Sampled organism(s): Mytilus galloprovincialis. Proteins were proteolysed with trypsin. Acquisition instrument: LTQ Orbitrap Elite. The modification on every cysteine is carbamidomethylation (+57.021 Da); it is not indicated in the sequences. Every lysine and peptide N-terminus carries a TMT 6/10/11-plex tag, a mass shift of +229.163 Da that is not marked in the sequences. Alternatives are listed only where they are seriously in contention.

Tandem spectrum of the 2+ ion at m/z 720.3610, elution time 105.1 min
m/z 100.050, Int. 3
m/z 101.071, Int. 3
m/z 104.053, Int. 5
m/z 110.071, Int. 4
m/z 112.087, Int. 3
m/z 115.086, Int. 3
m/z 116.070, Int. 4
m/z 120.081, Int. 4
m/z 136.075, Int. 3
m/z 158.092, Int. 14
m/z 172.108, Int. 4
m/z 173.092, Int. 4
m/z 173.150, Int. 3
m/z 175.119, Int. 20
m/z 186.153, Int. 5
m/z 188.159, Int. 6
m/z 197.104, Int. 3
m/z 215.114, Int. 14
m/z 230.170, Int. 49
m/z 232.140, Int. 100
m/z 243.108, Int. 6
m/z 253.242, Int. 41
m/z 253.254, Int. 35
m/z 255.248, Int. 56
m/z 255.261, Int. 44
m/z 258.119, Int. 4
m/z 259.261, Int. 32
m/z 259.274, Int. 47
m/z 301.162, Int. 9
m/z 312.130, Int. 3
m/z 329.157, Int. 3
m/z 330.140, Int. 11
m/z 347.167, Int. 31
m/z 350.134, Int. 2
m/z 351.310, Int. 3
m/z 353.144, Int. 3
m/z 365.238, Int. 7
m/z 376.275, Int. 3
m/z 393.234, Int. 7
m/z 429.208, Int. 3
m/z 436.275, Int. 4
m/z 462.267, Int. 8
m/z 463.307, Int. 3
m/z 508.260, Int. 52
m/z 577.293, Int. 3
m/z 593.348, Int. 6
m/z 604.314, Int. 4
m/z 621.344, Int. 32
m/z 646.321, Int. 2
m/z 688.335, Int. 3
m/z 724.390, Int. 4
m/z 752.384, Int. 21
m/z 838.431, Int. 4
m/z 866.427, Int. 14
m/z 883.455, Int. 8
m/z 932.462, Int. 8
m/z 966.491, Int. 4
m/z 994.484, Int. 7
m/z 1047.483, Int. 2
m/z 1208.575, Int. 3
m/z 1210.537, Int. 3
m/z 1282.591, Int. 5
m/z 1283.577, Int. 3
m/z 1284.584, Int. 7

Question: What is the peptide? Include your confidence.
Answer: YDLMNQVN[+0.9840]GR
Confidence in the match: 0.99

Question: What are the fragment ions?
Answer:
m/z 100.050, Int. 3 ?
m/z 101.071, Int. 3 immonium Q
m/z 104.053, Int. 5 immonium M
m/z 110.071, Int. 4 ?
m/z 112.087, Int. 3 immonium R-NH3
m/z 115.086, Int. 3 ?
m/z 116.070, Int. 4 ?
m/z 120.081, Int. 4 ?
m/z 136.075, Int. 3 immonium Y
m/z 158.092, Int. 14 y1-NH3
m/z 172.108, Int. 4 ?
m/z 173.092, Int. 4 ?
m/z 173.150, Int. 3 ?
m/z 175.119, Int. 20 y1
m/z 186.153, Int. 5 ?
m/z 188.159, Int. 6 ?
m/z 197.104, Int. 3 ?
m/z 215.114, Int. 14 y2-NH3
m/z 230.170, Int. 49 tag ion
m/z 232.140, Int. 100 y2
m/z 243.108, Int. 6 internal NQ
m/z 253.242, Int. 41 ?
m/z 253.254, Int. 35 ?
m/z 255.248, Int. 56 ?
m/z 255.261, Int. 44 ?
m/z 258.119, Int. 4 ?
m/z 259.261, Int. 32 ?
m/z 259.274, Int. 47 ?
m/z 301.162, Int. 9 ?
m/z 312.130, Int. 3 ?
m/z 329.157, Int. 3 y3-H2O
m/z 330.140, Int. 11 y3-NH3
m/z 347.167, Int. 31 y3
m/z 350.134, Int. 2 ?
m/z 351.310, Int. 3 ?
m/z 353.144, Int. 3 ?
m/z 365.238, Int. 7 a1
m/z 376.275, Int. 3 ?
m/z 393.234, Int. 7 b1
m/z 429.208, Int. 3 y4-NH3
m/z 436.275, Int. 4 ?
m/z 462.267, Int. 8 ?
m/z 463.307, Int. 3 ?
m/z 508.260, Int. 52 b2
m/z 577.293, Int. 3 ?
m/z 593.348, Int. 6 a3
m/z 604.314, Int. 4 ?
m/z 621.344, Int. 32 b3
m/z 646.321, Int. 2 ?
m/z 688.335, Int. 3 y6
m/z 724.390, Int. 4 a4
m/z 752.384, Int. 21 b4
m/z 838.431, Int. 4 a5
m/z 866.427, Int. 14 b5
m/z 883.455, Int. 8 ?
m/z 932.462, Int. 8 y8
m/z 966.491, Int. 4 a6
m/z 994.484, Int. 7 b6
m/z 1047.483, Int. 2 y9
m/z 1208.575, Int. 3 b8
m/z 1210.537, Int. 3 ?
m/z 1282.591, Int. 5 ?
m/z 1283.577, Int. 3 ?
m/z 1284.584, Int. 7 ?